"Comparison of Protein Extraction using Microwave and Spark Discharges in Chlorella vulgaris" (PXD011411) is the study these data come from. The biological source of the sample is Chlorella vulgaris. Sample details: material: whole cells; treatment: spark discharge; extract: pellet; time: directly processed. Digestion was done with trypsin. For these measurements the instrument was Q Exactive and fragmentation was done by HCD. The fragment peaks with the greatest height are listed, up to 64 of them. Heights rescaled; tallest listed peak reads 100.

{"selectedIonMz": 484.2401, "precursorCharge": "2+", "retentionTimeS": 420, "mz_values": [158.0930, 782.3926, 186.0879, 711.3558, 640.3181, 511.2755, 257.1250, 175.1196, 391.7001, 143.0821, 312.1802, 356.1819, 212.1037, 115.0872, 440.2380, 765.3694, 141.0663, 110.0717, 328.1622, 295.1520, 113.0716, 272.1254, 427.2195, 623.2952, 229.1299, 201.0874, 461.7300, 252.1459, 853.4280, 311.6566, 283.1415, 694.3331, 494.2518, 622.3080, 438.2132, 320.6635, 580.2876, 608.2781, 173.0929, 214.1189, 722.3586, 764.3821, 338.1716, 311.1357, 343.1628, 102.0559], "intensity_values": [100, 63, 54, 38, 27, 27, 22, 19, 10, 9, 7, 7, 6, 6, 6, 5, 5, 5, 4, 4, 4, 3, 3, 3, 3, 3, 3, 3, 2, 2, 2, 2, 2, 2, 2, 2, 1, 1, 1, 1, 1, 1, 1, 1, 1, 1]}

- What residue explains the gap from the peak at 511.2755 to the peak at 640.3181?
  Measured gap 129.0426 versus residue mass 129.0426: a match to glutamate (E).

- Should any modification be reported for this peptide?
  Yes, specifically carbamidomethylation on the N-terminus.

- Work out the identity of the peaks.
  y1 = 175.1196, y2 = 312.1802, y3 = 440.2380, y4 = 511.2755, y5 = 640.3181, y5^2 = 320.6635, y6 = 711.3558, y6^2 = 356.1819, y7 = 782.3926, y7^2 = 391.7001, y8 = 853.4280, y8^2 = 427.2195, b2 = 186.0879, b3 = 257.1250, b4 = 328.1622, y2-17 = 295.1520, y4-17 = 494.2518, y5-18 = 622.3080, y5-17 = 623.2952, y5-18^2 = 311.6566, y6-17 = 694.3331, y7-18 = 764.3821, y7-17 = 765.3694, a2 = 158.0930, a3 = 229.1299, internal AA-28 = 115.0872, internal AA = 143.0821, internal AE-28 = 173.0929, internal AE = 201.0874, internal AAA = 214.1189, internal AAE = 272.1254, internal AAAE = 343.1628, imm. E = 102.0559, imm. H = 110.0717

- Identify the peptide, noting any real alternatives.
  [Carbamidomethyl]-GAAAEAQHR [0.85]; alternatively something else [0.15]

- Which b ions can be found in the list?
  b2, b3 and b4.